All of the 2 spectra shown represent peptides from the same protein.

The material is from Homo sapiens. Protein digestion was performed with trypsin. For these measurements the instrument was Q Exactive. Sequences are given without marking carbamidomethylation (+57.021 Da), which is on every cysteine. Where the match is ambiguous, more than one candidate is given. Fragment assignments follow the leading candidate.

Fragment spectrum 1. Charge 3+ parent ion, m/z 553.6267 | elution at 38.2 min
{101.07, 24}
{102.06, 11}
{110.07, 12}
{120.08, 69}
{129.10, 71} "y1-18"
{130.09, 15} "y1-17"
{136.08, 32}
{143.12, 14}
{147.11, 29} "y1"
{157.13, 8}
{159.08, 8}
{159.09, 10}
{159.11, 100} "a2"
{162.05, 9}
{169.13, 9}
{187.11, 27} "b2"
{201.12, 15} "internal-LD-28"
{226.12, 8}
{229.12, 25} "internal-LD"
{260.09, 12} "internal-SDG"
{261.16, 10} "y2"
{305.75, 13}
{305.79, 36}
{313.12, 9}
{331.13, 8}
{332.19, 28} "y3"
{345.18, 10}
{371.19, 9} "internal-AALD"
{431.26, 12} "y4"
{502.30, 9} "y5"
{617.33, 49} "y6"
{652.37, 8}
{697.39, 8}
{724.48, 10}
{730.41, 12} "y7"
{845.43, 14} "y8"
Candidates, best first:
1. SVSDGIAALDLN[+0.9840]AVANK, secure

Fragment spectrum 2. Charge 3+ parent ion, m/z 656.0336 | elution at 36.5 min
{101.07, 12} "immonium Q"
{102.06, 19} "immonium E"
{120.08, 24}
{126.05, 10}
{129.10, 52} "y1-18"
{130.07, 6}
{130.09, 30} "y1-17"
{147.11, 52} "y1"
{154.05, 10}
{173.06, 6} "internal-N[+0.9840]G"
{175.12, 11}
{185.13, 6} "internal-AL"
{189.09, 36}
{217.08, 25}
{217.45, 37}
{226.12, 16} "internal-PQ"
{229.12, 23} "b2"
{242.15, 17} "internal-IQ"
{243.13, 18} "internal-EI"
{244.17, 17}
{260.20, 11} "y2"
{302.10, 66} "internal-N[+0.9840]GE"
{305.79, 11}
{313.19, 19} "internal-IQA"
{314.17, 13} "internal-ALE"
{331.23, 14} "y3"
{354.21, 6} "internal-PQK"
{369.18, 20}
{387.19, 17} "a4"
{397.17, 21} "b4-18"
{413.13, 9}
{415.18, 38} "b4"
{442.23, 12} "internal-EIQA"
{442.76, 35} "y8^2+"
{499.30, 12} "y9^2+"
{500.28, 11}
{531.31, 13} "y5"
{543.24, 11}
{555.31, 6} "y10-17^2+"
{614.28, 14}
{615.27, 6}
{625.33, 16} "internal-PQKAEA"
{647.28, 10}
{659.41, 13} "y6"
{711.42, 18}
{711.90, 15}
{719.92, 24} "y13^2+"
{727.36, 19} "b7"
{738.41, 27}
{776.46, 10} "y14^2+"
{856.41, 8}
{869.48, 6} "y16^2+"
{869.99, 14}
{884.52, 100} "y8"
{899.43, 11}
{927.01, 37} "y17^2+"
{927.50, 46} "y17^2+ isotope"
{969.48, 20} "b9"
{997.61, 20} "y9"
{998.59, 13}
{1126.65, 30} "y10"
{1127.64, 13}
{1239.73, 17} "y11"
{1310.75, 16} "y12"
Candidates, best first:
1. LN[+0.9840]GEIQALELPQKAEALK, secure

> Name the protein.
Apolipoprotein B-100 (APOB, P04114).